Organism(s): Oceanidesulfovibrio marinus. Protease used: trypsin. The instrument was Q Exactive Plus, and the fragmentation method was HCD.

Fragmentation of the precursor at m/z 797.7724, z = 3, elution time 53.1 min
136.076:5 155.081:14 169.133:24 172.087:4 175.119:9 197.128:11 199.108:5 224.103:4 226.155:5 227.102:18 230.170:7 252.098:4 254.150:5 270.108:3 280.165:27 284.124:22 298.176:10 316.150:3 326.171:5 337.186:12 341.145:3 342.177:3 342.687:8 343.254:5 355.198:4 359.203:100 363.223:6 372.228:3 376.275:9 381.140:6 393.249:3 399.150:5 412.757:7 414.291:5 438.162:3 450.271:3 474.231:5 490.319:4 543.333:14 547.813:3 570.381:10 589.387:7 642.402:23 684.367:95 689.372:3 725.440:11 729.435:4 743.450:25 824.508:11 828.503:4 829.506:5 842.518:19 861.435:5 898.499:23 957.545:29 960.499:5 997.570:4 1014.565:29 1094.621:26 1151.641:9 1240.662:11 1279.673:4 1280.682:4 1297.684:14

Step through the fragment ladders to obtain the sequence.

At charge 3+, a precursor m/z of 797.7724 gives a neutral mass of 2390.295 Da.

Stepping through the y ions from the C-terminus, beginning from water plus a proton (19.018):
y1 175.119: +156.101 = R
y3 359.203: +184.084 = possibly P + S
y4 474.231: +115.028 = D
y6 684.367: +210.136 = possibly L/I + P
y8 898.499: +214.132 = possibly L/I + T
y9 997.570: +99.071 = V
y10 1094.621: +97.051 = P
y11 1151.641: +57.020 = G
y12 1280.682: +129.041 = E
Subtract the last y ion from the whole peptide (MH+): 1110.62 = a gap (residues unknown)

b ions, from the N-terminus, starting at a proton (1.007):
b1 343.254: +342.247 = L/I with the terminal +229.16
b2 414.291: +71.037 = A
b3 543.333: +129.042 = E
b4 642.402: +99.069 = V
b5 743.450: +101.048 = T
b6 842.518: +99.068 = V
b7 957.545: +115.027 = D
b8 1014.565: +57.020 = G
b10 1240.662: +226.097 = possibly E + P
b11 1297.684: +57.022 = G

Across the two ladders, b 1014.565 to the complement of y 1280.682: 97.06 = P

The steps fix (+229.16)-LAEVTVDGPEGPV<214.132><210.136>D<184.084>R, where a mass stands for residues that they leave open. Read L as L or I.

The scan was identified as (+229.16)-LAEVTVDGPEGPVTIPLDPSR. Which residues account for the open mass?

TI accounts for the 214.132 gap (calc. 214.132).
PL accounts for the 210.136 gap (calc. 210.137).
PS accounts for the 184.084 gap (calc. 184.085).
Whole peptide: calculated 2390.290 Da, measured 2390.295.

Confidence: confident
Marked peaks: 155.081 = internal-GP; 169.133 = internal-PV-CO; 175.119 = y1; 197.128 = internal-PV; 199.108 = internal-PE-CO; 227.102 = internal-PE; 230.170 = tag ion; 254.150 = internal-GPV; 270.108 = internal-DGP; 280.165 = internal-PVT-H2O; 284.124 = internal-GPE; 298.176 = internal-PVT; 316.150 = internal-TVD; 326.171 = internal-PLD; 341.145 = internal-GPEG; 342.177 = y3-NH3; 342.687 = y6^2; 343.254 = b1; 355.198 = internal-GPVT; 359.203 = y3; 399.150 = internal-DGPE; 414.291 = b2; 474.231 = y4; 543.333 = b3; 547.813 = y10^2; 642.402 = b4; 684.367 = y6; 689.372 = y13^2; 725.440 = b5-H2O; 743.450 = b5; 824.508 = b6-H2O; 842.518 = b6; 898.499 = y8; 957.545 = b7; 997.570 = y9; 1014.565 = b8; 1094.621 = y10; 1151.641 = y11; 1240.662 = b10; 1279.673 = b11-H2O; 1280.682 = y12; 1297.684 = b11